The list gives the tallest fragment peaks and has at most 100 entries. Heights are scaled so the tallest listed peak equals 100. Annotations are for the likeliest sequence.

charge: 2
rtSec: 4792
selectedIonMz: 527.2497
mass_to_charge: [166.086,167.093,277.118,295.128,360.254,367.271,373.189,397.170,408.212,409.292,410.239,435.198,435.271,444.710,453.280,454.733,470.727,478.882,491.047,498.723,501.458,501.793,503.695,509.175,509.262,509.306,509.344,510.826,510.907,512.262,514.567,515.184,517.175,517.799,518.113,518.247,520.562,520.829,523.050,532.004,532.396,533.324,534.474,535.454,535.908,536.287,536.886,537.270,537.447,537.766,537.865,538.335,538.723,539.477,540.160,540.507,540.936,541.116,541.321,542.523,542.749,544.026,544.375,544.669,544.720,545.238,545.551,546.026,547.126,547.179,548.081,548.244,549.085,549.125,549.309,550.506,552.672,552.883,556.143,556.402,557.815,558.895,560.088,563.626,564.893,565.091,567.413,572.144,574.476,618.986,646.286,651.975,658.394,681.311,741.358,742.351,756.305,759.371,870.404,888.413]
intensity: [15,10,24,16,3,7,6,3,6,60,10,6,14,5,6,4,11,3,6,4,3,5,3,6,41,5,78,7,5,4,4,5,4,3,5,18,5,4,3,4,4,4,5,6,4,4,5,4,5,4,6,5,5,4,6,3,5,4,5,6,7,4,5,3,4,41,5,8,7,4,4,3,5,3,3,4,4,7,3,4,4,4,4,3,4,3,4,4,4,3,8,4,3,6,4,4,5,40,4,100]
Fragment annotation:
mz,ion
166.086,y1 +F
295.128,y2 +E
408.212,y3 +I
509.262,y4 +T
681.311,y6 +GD
373.189,b3 +MQI
545.238,b5 +GD
646.286,b6 +T
759.371,b7 +I
888.413,b8 +E
277.118,y2-H2O
741.358,b7-H2O
742.351,b7-NH3
870.404,b8-H2O
518.247,precursor-H2O^2+
Candidate: MQIGDTIEF [99%]
Bond coverage: 5 of 8; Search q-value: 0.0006; Source protein: NADH-cytochrome b5 reductase 3 (CYB5R3, P00387); Residues: 134-142; Species: Homo sapiens; Precursor neutral mass: 1052.485 Da

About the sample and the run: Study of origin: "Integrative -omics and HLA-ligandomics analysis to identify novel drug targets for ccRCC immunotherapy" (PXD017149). In terms of species, the sample is from Homo sapiens. Sample conditions: material: tumor tissue; clinical group: clear cell renal cell carcinoma; extract: HLA class I peptides (W6/32 immunoprecipitation). Keep in mind that nobody digested this sample with a protease before measuring it. The instrument was LTQ Orbitrap, and the fragmentation method was CID.